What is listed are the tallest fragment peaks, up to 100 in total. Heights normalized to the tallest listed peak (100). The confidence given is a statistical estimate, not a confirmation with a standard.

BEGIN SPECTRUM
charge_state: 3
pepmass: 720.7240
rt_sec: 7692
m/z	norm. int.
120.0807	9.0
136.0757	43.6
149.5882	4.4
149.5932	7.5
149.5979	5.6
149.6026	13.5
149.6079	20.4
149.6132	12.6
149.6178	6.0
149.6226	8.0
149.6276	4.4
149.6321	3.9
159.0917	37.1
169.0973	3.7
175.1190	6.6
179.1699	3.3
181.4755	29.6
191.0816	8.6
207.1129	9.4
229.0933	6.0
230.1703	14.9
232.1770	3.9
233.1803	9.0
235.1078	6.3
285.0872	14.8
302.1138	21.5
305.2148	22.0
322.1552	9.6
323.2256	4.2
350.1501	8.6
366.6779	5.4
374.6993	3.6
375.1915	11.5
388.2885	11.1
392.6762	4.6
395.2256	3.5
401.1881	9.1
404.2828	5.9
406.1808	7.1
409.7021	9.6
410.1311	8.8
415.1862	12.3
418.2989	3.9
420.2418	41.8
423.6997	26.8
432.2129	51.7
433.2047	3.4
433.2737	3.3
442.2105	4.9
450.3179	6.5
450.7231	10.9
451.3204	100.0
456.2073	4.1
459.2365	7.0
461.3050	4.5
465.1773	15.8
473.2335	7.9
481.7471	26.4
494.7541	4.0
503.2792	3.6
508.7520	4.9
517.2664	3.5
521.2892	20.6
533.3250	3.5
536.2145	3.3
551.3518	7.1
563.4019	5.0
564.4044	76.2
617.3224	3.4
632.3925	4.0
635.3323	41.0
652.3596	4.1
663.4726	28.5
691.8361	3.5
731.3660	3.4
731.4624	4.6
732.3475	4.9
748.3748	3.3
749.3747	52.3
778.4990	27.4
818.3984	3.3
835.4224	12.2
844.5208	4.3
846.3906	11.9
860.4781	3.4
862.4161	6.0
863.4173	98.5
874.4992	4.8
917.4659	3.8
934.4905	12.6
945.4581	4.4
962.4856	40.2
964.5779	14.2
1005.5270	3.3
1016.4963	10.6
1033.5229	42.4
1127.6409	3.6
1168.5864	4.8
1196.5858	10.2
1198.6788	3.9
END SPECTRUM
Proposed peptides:
#1 [+304.2071]-DTNNNVAYWDVLK[+304.2071] [almost certain, 99%]
Mods: a TMTpro tag on the N-terminus and a TMTpro tag on K13
Mass error: -0.3 ppm
Bond coverage: 12 of 12
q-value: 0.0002
Neutral mass: 2159.150 Da
Order taken from the database: none
Interpreted peaks: 136.0757: Imm-Y | 159.0917: Imm-W | 207.1129: int. AY-28 | 229.0933: int. NN | 235.1078: int. AY | 302.1138: int. WD | 305.2148: tag ion | 322.1552: int. YW-28 | 350.1501: int. YW | 420.2418: b1 | 451.3204: y1 | 465.1773: int. YWD | 503.2792: b2-18 | 521.2892: b2 | 536.2145: int. AYWD | 564.4044: y2 | 617.3224: b3-18 | 635.3323: b3 | 663.4726: y3 | 731.3660: b4-18 | 732.3475: b4-17 | 749.3747: b4 | 778.4990: y4 | 835.4224: a5 | 846.3906: b5-17 | 863.4173: b5 | 934.4905: a6 | 945.4581: b6-17 | 962.4856: b6 | 964.5779: y5 | 1005.5270: a7 | 1016.4963: b7-17 | 1033.5229: b7 | 1127.6409: y6 | 1168.5864: a8 | 1196.5858: b8 | 1198.6788: y7

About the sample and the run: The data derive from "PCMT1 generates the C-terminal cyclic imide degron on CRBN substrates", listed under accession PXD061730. Species in the dataset: Homo sapiens and Mus musculus. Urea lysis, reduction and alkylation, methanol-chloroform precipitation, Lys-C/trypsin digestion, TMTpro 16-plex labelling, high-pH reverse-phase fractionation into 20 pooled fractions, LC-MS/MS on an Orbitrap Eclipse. Experimental condition: run type: fraction series; material: hippocampus; tmt channels: wild type and Crbn knockout mice (4 each); fraction: 10. Protease: trypsin. Fragmentation: HCD; instrument: Orbitrap Eclipse.